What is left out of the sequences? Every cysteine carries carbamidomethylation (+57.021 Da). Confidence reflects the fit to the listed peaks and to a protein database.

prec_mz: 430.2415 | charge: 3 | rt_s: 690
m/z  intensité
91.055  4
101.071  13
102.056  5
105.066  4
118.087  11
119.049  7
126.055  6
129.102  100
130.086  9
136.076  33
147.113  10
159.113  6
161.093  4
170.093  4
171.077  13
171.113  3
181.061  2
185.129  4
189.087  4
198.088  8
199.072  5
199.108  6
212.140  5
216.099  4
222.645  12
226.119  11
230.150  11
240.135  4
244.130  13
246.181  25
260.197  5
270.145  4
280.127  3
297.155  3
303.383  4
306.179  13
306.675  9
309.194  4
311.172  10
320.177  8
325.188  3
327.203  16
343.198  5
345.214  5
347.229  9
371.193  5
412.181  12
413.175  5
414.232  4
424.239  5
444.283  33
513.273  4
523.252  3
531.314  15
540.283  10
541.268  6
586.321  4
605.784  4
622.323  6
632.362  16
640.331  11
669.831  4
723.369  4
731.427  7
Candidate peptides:
1. QSVDKVTSPTKV (secure)
Precursor mass error: -0.6 ppm; Matched intensity: 41%; Bond coverage: 8 of 11; Species: Homo sapiens; Order not shown by the fragments: Q1-S2, V3-K5
Labelled peaks:
101.071: a1+
118.087: y1+
198.088: b2-H2O+
199.072: b2-NH3+
216.099: b2+
222.645: y4++
246.181: y2+
297.155: b3-H2O+
309.194: PTK-H2O internal
320.177: b6-H2O++
327.203: PTK internal
343.198: VDK internal
347.229: y3+
371.193: b7-NH3++
412.181: b4-H2O+
414.232: SPTK internal
424.239: p-H2O+++
444.283: y4+
531.314: y5+
540.283: b5-H2O+
586.321: b11++
632.362: y6+
640.331: b6-NH3+
731.427: y7+

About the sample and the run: Species sampled: Homo sapiens. Sample conditions: material: cell-derived xenograft tumor; extract: HA-agarose immunoprecipitate, tryptic digest. Enzyme: trypsin. MS instrument: Q Exactive HF | fragmentation: HCD.